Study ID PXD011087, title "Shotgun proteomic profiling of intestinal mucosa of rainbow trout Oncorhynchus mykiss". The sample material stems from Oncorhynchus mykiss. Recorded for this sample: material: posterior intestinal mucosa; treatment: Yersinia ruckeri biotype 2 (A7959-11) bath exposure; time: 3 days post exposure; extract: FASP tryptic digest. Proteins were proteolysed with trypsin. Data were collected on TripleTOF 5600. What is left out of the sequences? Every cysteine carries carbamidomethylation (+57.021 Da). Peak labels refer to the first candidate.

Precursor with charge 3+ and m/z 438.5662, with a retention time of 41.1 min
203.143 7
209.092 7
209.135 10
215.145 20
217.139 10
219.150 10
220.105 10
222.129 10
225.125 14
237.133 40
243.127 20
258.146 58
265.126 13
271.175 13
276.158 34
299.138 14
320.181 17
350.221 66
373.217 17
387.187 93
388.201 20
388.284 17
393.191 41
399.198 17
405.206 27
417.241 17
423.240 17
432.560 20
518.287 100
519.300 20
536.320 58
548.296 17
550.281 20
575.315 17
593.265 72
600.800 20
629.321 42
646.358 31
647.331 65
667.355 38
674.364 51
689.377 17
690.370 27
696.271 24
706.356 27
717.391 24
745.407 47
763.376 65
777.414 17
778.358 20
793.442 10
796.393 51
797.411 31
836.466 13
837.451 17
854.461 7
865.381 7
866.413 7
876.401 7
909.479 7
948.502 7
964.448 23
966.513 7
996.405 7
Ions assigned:
- 276.158: y2
- 405.206: y3
- 518.287: y4
- 647.331: y5
- 778.358: y6
- 865.381: y7
- 964.448: y8
- 600.800: y10²⁺
- 350.221: b3
- 536.320: b5
- 667.355: b6
- 796.393: b7
- 909.479: b8
- 258.146: y2-H2O
- 387.187: y3-H2O
- 629.321: y5-H2O
- 432.560: parent-H2O³⁺
- 237.133: int VH
Candidate peptides:
* IVHVSMEIEEK [0.99]
Mods: none
Share of listed intensity explained: 46%
Bonds covered: 8 of 10
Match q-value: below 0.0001
Residues the ladder does not order: V2-H3, E10-K11